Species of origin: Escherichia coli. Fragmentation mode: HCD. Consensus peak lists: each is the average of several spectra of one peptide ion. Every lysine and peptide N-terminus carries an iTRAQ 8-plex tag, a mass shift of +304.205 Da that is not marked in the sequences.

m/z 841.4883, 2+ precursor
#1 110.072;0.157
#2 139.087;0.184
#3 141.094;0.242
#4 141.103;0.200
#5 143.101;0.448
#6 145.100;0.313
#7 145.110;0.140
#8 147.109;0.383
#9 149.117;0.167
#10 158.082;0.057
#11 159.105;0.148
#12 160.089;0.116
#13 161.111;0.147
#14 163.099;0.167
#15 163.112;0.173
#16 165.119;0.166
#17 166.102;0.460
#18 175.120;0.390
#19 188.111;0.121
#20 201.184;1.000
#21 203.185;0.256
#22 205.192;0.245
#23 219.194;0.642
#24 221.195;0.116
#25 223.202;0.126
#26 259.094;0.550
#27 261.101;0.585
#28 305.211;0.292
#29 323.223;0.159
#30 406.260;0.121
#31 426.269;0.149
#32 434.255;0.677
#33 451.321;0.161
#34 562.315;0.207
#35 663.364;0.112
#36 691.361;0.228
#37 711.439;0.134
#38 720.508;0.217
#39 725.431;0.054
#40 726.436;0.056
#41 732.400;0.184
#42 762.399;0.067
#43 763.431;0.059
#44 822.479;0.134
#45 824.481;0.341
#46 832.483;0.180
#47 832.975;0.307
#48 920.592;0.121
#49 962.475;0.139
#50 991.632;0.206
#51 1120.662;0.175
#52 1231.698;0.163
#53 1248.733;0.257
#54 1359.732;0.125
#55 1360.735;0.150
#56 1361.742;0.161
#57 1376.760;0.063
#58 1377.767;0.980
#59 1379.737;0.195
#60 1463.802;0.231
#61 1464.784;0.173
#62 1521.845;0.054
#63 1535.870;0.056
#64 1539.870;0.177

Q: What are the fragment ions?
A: y1 +R = 175.120 | y3 +LK = 720.508 | y5 +AE = 920.592 | y6 +A = 991.632 | y7 +E = 1120.662 | y8 +Q = 1248.733 | b1 +E = 434.255 | b2 +Q = 562.315 | b3 +E = 691.361 | b4 +A = 762.399 | b6 +AE = 962.475 | y8-NH3 = 1231.698 | a1 = 406.260 | a3 = 663.364 | parent-H2O^2 = 832.483 | parent-NH3^2 = 832.975 | cleaved tag = 305.211

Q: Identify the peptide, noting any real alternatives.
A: {"EQEAAELKR": "near certain"}

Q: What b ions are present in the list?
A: b1, b2, b3, b4 and b6.

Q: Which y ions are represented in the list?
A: y1, y3, y5, y6, y7 and y8.